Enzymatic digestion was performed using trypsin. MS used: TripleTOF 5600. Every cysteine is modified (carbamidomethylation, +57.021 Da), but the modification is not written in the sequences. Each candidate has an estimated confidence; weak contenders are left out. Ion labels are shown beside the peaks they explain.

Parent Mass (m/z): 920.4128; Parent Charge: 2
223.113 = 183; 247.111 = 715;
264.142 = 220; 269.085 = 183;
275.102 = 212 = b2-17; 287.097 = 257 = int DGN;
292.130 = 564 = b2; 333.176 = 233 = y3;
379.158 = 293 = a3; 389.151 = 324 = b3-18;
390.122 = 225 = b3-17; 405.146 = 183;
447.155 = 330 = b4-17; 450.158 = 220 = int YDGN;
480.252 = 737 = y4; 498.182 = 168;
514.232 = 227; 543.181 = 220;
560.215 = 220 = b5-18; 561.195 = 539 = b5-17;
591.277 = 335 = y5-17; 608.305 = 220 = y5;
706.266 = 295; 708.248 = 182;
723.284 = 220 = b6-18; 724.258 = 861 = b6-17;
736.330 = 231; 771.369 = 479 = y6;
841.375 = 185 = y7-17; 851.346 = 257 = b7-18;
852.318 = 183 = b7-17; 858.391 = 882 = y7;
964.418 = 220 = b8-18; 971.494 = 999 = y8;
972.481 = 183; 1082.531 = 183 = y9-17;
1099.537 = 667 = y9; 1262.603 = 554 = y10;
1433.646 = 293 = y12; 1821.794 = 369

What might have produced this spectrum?
QYDGNYQISYQFADK, 99%